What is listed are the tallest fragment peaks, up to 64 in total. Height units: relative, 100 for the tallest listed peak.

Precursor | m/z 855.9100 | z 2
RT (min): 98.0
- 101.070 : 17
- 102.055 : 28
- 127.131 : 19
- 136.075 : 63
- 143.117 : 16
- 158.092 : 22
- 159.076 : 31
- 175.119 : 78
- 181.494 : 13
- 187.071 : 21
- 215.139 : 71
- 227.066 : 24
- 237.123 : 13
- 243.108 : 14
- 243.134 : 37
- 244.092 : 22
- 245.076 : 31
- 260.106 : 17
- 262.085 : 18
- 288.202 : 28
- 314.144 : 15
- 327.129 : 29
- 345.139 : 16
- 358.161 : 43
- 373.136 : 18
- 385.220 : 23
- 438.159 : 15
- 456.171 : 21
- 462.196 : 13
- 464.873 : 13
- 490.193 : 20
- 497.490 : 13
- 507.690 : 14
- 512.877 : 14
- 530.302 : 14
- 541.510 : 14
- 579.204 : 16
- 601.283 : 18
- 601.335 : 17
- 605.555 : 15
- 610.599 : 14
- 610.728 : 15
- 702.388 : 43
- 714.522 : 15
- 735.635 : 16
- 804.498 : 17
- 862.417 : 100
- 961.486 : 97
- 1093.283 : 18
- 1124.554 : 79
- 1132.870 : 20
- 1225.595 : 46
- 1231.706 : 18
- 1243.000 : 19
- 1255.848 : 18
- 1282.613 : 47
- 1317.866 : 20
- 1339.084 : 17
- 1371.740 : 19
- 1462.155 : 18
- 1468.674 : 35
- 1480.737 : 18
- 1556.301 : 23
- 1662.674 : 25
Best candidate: IEDAGTYVC[Carbamidomethyl]TAQNLR
P(correct): 99%
Molecular formula: C71H115N21O26S
Calculated mass: 1709.8043 Da
Intensity explained: 66%
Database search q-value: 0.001
Taxon: Mytilus galloprovincialis
Matched peaks:
mz,ion
175.119,y1
288.202,y2
530.302,y4
601.335,y5
702.388,y6
862.417,y7
961.486,y8
1124.554,y9
1225.595,y10
1282.613,y11
1468.674,y13
243.134,b2
358.161,b3
158.092,y1-NH3
385.220,y3-NH3
215.139,a2
159.076,int GT
187.071,int DA
227.066,int ED-H2O
243.108,int QN
244.092,int DAG
245.076,int ED
260.106,int VC[Carbamidomethyl]
262.085,int C[Carbamidomethyl]T
314.144,int AQN
345.139,int DAGT
373.136,int EDAG
101.070,imm Q
102.055,imm E
136.075,imm Y

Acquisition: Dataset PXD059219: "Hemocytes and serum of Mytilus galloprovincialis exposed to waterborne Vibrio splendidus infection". Source organism: Mytilus galloprovincialis. Sample details: run type: fraction series; material: hemocytes; tmt mix: 5 control and 5 Vibrio splendidus infected pools; fraction: high pH fraction 1. The proteins had been digested by trypsin. The instrument used was LTQ Orbitrap Elite.